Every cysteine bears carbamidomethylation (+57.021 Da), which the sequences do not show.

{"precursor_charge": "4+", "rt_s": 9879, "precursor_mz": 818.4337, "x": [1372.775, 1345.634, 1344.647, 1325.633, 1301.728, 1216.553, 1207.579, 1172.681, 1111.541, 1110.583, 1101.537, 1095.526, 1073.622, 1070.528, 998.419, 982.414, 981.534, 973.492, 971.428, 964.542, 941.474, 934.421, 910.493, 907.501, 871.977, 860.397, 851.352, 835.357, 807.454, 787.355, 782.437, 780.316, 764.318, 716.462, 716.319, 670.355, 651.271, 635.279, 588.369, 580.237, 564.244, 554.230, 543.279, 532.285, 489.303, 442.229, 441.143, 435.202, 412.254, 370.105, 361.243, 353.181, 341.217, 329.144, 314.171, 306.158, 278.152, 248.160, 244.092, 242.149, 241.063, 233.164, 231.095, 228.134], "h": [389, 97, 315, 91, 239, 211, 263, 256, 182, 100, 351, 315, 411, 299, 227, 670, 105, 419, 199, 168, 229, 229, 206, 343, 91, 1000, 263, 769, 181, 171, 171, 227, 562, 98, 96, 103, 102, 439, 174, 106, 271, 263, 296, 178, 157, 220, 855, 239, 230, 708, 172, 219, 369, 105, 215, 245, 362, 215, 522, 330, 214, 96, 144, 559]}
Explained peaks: 248.160 y2 | 314.171 IAE internal | 329.144 QAQ[Deamidated] internal | 341.217 VQL internal | 361.243 y3 | 442.229 QIAE internal | 489.303 y4 | 543.279 b5 | 588.369 y5 | 716.462 y6 | 807.454 y14++ | 860.397 b8 | 871.977 y15++ | 907.501 y16++ | 973.492 b9 | 1073.622 y9 | 1101.537 b10 | 1172.681 y10 | 1216.553 b11 | 1301.728 y11 | 1344.647 b12 | 1372.775 y12
Match: KLDGETTDLQDQIAELQAQ[Deamidated]VDELKVQLTK
How sure: confident, 98%
Modified residues: deamidation on Q19
Chemical formula: C140H236N36O53
Precursor error: +5.5 ppm
Share of listed intensity explained: 34%
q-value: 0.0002
Species: Mus musculus
Observed mass: 3269.706 Da

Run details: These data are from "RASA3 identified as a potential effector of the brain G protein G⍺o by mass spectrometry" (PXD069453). The biological material was derived from Mus musculus. Recorded for this sample: material: whole brain lysate immunoprecipitate; treatment: control IgG IP; extract: gel plug in-gel tryptic digest. Proteolysis was carried out with trypsin. Data acquired on Q Exactive Plus.